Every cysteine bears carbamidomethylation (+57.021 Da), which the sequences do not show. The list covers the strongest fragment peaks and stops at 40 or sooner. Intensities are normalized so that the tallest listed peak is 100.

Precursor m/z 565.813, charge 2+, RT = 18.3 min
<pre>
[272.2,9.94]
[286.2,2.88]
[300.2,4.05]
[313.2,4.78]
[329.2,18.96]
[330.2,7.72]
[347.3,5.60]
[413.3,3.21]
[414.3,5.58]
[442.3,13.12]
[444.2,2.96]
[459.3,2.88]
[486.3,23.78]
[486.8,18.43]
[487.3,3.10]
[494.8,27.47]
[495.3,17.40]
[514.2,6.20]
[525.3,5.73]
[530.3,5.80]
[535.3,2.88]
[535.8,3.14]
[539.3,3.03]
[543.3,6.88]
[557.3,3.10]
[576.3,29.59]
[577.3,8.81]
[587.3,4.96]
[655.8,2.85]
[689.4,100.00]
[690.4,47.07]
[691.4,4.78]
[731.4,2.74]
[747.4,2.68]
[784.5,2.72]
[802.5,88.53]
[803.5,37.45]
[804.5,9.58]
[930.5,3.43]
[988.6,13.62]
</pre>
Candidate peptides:
1. AAWLLNDTVK (0.99)
Monoisotopic mass: 1129.6132 Da | Bonds covered: 6 of 9 | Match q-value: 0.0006 | Protein: ATP-dependent bile acid permease (YBT1, P32386) | Position in protein: 781-790 | Measured neutral mass: 1129.611 Da | Termini: one end was not made by the enzyme
Marked peaks:
ion	m/z
y3 +TVK	347.3
y5 +ND	576.3
y6 +L	689.4
y7 +L	802.5
y8 +W	988.6
y8++	494.8
y9++ +A	530.3
b3 +AAW	329.2
b4 +L	442.3
y4-H2O	444.2
a4	414.3
y5 13C	577.3
y6 13C	690.4
y7 13C	803.5

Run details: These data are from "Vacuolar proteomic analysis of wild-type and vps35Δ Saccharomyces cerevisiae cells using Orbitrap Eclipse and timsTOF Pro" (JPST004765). The analysed material came from Saccharomyces cerevisiae. Conditions of this sample: strain: BY4741; material: isolated vacuoles; genotype: wild type; time: stationary phase. The enzyme used for digestion was trypsin. Fragment tolerance: 0.5 m/z.